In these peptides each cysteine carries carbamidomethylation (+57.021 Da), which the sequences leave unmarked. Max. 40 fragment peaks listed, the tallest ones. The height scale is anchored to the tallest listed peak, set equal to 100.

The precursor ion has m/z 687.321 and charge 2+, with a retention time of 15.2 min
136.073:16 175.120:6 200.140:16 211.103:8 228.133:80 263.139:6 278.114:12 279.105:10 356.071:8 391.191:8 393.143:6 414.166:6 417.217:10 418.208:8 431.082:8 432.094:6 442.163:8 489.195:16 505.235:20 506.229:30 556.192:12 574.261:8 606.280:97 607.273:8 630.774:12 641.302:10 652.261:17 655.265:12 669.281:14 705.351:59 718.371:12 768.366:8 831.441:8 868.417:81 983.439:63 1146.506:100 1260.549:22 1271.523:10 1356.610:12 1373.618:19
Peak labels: y1+ +R = 175.120; y3+ +NE = 418.208; y4+ +S = 505.235; y5+ +T = 606.280; y6+ +V = 705.351; y7+ +Y = 868.417; y8+ +D = 983.439; y9+ +Y = 1146.506; y10+ +N = 1260.549; y10++ = 630.774; b2+ +LN = 228.133; b3+ +Y = 391.191; b4+ +D = 506.229; b5+ +Y = 669.281; b6+ +V = 768.366; b4-NH3+ = 489.195; b5-NH3+ = 652.261; a2+ = 200.140; YV internal = 263.139; NY internal = 278.114; YDY internal = 442.163; Y immonium = 136.073
Candidate: LNYDYVTSNER
Match confidence: 0.99
Chemical formula: C59H88N16O22; Theoretical neutral mass: 1372.6259 Da; Intensity explained: 80%; Backbone bonds with an ion: 9 of 10; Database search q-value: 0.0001; Precursor neutral mass: 1372.627 Da; Order taken from the database: N9-E10

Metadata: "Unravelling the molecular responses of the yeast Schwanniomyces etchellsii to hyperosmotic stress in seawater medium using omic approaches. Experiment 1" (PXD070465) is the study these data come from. Sample conditions: organism: Schwanniomyces etchellsii; strain: CECT 11406; material: yeast cells. Digested with trypsin. Spectra were acquired on TripleTOF 6600+.